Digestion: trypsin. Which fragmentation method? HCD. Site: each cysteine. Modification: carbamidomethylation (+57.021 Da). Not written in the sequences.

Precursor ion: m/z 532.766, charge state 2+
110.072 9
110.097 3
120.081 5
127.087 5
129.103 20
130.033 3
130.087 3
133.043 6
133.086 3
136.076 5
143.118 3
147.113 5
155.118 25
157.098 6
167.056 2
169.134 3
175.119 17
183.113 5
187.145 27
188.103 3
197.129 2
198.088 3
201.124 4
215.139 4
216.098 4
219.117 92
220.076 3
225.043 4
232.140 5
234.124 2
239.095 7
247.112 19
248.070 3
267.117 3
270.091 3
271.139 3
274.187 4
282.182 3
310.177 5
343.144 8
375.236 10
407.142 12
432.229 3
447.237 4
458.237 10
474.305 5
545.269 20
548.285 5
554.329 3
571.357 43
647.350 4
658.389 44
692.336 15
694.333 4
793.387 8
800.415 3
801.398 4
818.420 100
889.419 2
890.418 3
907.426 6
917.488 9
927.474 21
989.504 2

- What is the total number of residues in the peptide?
  Its length is 9 residues.

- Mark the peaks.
  175.119 = y1 +R; 274.187 = y2 +V; 375.236 = y3 +T; 474.305 = y4 +V; 571.357 = y5 +P; 658.389 = y6 +S; 818.420 = y7 +C; 917.488 = y8 +V; 247.112 = b2 +M[Oxidation]V; 407.142 = b3 +C; 890.418 = b8; 554.329 = y5-NH3; 800.415 = y7-H2O; 801.398 = y7-NH3; 183.113 = b2-CH4SO; 343.144 = b3-CH4SO; 219.117 = a2; 169.134 = PV-CO internal; 197.129 = PV internal; 201.124 = VT internal; 220.076 = CS-CO internal; 248.070 = CS internal; 133.043 = C(cam) immonium

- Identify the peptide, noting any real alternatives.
  M[Oxidation]VCSPVTVR (prob. 99%)

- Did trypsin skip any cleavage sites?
  None were missed.